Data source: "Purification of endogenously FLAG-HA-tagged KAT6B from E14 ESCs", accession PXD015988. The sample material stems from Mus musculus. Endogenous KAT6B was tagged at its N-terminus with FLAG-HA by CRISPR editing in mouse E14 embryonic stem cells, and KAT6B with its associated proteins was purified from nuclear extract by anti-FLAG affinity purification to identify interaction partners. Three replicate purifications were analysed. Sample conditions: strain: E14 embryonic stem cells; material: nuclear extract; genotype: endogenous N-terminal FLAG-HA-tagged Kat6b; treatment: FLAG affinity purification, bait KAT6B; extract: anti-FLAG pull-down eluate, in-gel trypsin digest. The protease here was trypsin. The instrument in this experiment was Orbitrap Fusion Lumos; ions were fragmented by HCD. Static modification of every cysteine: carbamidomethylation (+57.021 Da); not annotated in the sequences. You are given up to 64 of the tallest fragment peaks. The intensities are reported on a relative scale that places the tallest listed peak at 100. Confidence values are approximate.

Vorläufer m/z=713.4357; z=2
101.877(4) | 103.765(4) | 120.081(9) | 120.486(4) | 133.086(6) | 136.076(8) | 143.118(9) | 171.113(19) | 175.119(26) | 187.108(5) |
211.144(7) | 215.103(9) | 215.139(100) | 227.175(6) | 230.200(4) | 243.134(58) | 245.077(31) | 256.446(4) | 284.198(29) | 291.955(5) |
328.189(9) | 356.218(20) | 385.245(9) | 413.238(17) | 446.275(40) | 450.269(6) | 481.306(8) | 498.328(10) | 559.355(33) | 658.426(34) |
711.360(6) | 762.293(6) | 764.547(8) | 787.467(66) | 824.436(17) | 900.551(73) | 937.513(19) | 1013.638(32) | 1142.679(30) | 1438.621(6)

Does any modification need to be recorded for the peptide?
No reportable modification.

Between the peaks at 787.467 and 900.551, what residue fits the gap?
The gap equals 113.084 and corresponds to leucine or isoleucine (L/I), which has a residue mass of 113.084.

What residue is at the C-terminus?
The residue is arginine (R).

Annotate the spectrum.
175.12 [y1+], 446.28 [y4+], 559.36 [y5+], 658.43 [y6+], 787.47 [y7+], 900.55 [y8+], 1013.64 [y9+], 1142.68 [y10+], 171.11 [b2+], 284.20 [b3+], 413.24 [b4+], 143.12 [a2+], 385.25 [a4+], 215.14 [internal LE-CO], 227.18 [internal LL], 243.13 [internal LE], 356.22 [internal LLE]

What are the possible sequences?
GLLELLEVISALR
Conf.: 99%

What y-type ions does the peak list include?
y1, y4, y5, y6, y7, y8, y9 and y10.

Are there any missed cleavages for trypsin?
None present.